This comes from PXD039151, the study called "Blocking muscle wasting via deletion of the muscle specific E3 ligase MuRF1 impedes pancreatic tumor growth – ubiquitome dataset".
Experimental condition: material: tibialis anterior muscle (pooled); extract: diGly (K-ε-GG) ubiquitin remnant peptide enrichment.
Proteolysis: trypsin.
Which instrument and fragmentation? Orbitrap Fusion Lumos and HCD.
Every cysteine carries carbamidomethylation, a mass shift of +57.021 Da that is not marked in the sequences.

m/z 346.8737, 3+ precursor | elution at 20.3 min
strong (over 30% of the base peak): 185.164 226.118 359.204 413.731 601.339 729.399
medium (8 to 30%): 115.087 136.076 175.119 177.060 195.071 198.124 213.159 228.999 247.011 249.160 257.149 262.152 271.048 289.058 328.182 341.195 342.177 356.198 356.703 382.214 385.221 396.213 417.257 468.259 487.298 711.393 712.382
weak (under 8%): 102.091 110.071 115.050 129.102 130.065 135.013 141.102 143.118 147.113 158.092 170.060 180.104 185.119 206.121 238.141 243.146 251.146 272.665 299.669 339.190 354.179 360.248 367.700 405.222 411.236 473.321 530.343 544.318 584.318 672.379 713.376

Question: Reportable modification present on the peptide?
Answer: Yes, it carries a diglycine remnant of ubiquitin on K5.

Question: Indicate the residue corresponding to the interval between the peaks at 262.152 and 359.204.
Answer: The difference is 97.052, which corresponds to proline (P), residue mass 97.053.

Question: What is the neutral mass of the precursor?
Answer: 1037.599 Da [(m/z − 1.00728) × 3].

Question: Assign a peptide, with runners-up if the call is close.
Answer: IVPQK(+114.04)PSR
P(correct): 99%

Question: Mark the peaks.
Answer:
- 158.092: y1-NH3
- 175.119: y1
- 180.104: y3++
- 185.164: a2
- 198.124: int(PQ-CO)
- 213.159: b2
- 226.118: int(PQ)
- 262.152: y2
- 341.195: parent-NH3+++
- 342.177: y3-NH3
- 356.198: y5-H2O++
- 359.204: y3
- 413.731: y6++
- 468.259: int(PQK(+114.04))
- 584.318: y4-NH3
- 601.339: y4
- 711.393: y5-H2O
- 729.399: y5

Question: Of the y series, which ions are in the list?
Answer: y1, y2, y3, y4, y5 and y6.

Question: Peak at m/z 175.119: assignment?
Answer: m/z 175.119, ion y1, the last residue (R), charge 1+.